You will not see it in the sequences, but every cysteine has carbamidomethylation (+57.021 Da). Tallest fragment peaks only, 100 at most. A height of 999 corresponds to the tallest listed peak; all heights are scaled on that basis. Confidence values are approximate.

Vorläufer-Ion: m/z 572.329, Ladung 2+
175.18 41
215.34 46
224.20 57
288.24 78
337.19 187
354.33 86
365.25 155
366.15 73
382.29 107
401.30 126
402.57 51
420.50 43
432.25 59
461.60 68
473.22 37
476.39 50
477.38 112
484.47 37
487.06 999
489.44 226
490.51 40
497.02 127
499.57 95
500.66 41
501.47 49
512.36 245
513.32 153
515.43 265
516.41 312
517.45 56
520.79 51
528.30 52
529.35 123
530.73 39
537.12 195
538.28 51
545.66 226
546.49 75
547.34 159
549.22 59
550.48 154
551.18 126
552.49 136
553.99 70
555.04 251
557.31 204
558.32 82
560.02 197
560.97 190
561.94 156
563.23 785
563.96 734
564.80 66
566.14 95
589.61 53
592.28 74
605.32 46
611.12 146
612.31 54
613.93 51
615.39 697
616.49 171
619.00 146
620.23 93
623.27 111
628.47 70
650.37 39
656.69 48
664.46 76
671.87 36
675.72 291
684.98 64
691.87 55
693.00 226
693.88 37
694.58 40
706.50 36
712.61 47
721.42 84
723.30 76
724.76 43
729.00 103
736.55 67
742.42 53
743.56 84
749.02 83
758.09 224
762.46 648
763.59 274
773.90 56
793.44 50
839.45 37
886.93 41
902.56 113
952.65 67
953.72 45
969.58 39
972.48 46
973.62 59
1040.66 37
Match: NGPIFVDLIR 99%
Molecular formula: C53H86N14O14
Share of listed intensity explained: 39%
Precursor neutral mass: 1142.643 Da
Peak labels:
175.18: y1+
288.24: y2+
401.30: y3+
516.41: y4+
615.39: y5+
762.46: y6+
972.48: y8+
487.06: y8++
515.43: y9++
382.29: b4+
529.35: b5+
628.47: b6+
743.56: b7+
969.58: b9+
365.25: b4-NH3+
839.45: b8-NH3+
354.33: a4+
563.23: prec-H2O++
517.45: y4+ M+1
616.49: y5+ M+1
763.59: y6+ M+1

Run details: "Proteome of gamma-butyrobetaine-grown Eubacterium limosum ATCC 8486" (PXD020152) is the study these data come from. The sample originates from Eubacterium limosum. Protease: trypsin. MS used: Orbitrap Fusion. MS2 resolution: low (0.5 m/z tolerance).